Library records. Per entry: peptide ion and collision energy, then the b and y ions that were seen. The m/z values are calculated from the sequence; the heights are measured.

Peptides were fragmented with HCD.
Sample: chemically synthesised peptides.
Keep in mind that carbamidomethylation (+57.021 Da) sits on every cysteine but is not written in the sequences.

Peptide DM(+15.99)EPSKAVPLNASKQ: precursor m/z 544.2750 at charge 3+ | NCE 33
147.076[43][y(1)]  263.070[63][b(2)]  275.171[31][y(2)]  330.687[1][y(6)^2+]  352.650[13][b(6)^2+]
362.203[29][y(3)]  379.214[100][y(7)^2+]  388.168[20][b(7)^2+]  392.112[28][b(3)]  433.241[23][y(4)]
437.702[5][b(8)^2+]  486.229[3][b(9)^2+]  489.165[2][b(4)]  528.314[3][y(10)^2+]  547.283[56][y(5)]
571.830[3][y(11)^2+]  576.197[4][b(5)]  620.356[14][y(12)^2+]  660.367[18][y(6)]  684.878[3][y(13)^2+]
704.292[10][b(6)]  757.420[65][y(7)]  775.329[47][b(7)]  874.398[24][b(8)]  927.526[3][y(9)]
1055.621[1][y(10)]  1084.534[1][b(10)]

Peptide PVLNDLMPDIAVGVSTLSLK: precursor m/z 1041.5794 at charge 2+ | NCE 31
147.113[5][y(1)]  197.128[23][b(2)]  260.197[3][y(2)]  310.213[13][b(3)]  347.229[5][y(3)]
424.255[11][b(4)]  460.313[2][y(4)]  539.282[26][b(5)]  561.361[2][y(5)]  648.393[12][y(6)]
652.366[23][b(6)]  747.461[2][y(7)]  783.407[16][b(7)]  804.483[16][y(8)]  903.551[8][y(9)]
974.588[12][y(10)]  995.487[2][b(9)]  1087.672[7][y(11)]  1179.608[2][b(11)]  1202.699[3][y(12)]
1278.676[2][b(12)]  1299.752[100][y(13)]  1430.792[22][y(14)]  1543.876[8][y(15)]  1658.903[4][y(16)]
1772.946[5][y(17)]

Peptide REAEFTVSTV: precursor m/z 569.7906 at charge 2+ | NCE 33
118.086[15][y(1)]  219.134[49][y(2)]  306.166[8][y(3)]  317.153[2][b(5)^2+]  357.188[2][b(3)]
367.677[12][b(6)^2+]  460.727[2][b(8)^2+]  486.231[25][b(4)]  633.299[40][b(5)]  734.347[100][b(6)]
833.415[71][b(7)]  920.447[37][b(8)]  1021.495[12][b(9)]

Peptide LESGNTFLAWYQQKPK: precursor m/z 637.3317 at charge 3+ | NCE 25
147.113[4][y(1)]  243.134[31][b(2)]  244.166[8][y(2)]  330.166[2][b(3)]  372.261[2][y(3)]
396.224[1][y(6)^2+]  489.264[2][y(7)^2+]  500.319[1][y(4)]  581.324[2][y(9)^2+]  654.859[3][y(10)^2+]
705.382[4][y(11)^2+]  762.404[5][y(12)^2+]  790.915[10][y(13)^2+]  791.441[14][y(6)]  834.431[100][y(14)^2+]
882.441[2][b(15)^2+]  898.952[23][y(15)^2+]  977.520[6][y(7)]  1048.557[6][y(8)]  1161.641[3][y(9)]

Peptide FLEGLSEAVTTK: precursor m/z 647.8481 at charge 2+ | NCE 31
147.113[9][y(1)]  248.160[11][y(2)]  261.160[82][b(2)]  349.208[30][y(3)]  390.202[14][b(3)]
447.224[12][b(4)]  448.277[14][y(4)]  519.314[25][y(5)]  560.308[3][b(5)]  574.314[4][y(11)^2+]
647.340[21][b(6)]  648.356[35][y(6)]  735.388[66][y(7)]  776.383[2][b(7)]  848.472[14][y(8)]
905.494[64][y(9)]  1034.536[100][y(10)]  1147.620[11][y(11)]

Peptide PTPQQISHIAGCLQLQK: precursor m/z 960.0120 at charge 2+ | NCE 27
199.108[1][b(2)]  275.171[3][y(2)]  388.255[6][y(3)]  552.278[2][b(5)]  629.398[2][y(5)]
665.362[8][b(6)]  752.394[3][b(7)]  766.388[6][b(14)^2+]  822.930[7][b(15)^2+]  846.450[9][y(7)]
860.962[100][y(15)^2+]  889.453[5][b(8)]  911.486[11][y(16)^2+]  917.487[13][y(8)]  1002.537[9][b(9)]
1030.571[2][y(9)]  1073.574[8][b(10)]  1167.630[8][y(10)]  1254.662[18][y(11)]  1367.746[5][y(12)]
1403.710[2][b(13)]  1531.769[5][b(14)]  1644.853[3][b(15)]